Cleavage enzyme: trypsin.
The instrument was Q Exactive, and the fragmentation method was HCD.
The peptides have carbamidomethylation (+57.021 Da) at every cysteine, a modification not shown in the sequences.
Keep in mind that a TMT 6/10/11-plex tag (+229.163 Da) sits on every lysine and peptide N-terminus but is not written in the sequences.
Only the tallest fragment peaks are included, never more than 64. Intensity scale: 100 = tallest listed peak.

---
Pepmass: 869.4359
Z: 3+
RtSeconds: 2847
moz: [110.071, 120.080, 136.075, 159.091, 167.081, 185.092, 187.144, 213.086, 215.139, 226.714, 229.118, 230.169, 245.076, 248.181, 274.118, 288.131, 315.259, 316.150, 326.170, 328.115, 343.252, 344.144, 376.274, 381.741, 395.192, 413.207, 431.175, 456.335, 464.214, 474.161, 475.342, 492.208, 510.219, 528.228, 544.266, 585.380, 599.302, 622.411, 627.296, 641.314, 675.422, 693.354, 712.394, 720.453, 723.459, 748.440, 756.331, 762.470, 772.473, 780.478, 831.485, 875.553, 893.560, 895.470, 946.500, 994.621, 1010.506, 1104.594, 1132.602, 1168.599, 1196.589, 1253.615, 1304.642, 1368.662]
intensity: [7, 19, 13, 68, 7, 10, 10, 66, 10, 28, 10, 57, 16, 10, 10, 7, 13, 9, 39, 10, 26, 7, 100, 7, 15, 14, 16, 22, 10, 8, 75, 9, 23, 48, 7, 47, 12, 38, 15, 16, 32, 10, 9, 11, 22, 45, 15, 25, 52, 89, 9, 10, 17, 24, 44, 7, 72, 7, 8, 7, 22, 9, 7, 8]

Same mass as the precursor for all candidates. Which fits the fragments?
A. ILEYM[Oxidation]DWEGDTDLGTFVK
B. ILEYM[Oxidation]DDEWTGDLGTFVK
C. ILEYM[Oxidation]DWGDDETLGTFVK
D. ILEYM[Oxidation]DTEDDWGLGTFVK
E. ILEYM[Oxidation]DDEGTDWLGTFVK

Candidate C, ILEYM[Oxidation]DWGDDETLGTFVK.

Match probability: 99%
Peak assignments: Imm-F = 120.080, Imm-Y = 136.075, Imm-W = 159.091, int(TL-CO) = 187.144, int(TL) = 215.139, whole tag = 230.169, int(DE) = 245.076, a1 = 315.259, b1 = 343.252, y1 = 376.274, y5-H2O++ = 381.741, b2 = 456.335, int(DWGD) = 474.161, y2 = 475.342, b3 = 585.380, y3 = 622.411, a4 = 720.453, y4 = 723.459, b4 = 748.440, y5-H2O = 762.470, y5 = 780.478, b5-CH4SO = 831.485, y6-H2O = 875.553, y6 = 893.560, b5 = 895.470, b6-CH4SO = 946.500, y7 = 994.621, b6 = 1010.506, a7 = 1168.599, b7 = 1196.589, b8 = 1253.615, b9-CH4SO = 1304.642